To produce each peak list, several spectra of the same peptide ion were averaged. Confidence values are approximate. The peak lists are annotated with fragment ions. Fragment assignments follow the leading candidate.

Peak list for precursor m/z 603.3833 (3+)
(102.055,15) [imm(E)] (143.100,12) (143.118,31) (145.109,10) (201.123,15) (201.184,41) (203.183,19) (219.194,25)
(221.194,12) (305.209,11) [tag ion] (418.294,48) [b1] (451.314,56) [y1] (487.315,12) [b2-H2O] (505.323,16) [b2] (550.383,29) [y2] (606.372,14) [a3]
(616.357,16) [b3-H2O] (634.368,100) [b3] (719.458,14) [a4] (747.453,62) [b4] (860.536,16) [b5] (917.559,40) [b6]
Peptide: (+304.21)-LSELLGIEVVK(+304.21)
Match confidence: 0.99
Protein match: Phosphoglycerate kinase 2, chloroplastic (At1g56190, P50318)
Residues: 156-166
Protein's organism: Arabidopsis thaliana

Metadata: In terms of species, the sample is from Arabidopsis thaliana. Fragmentation mode: HCD.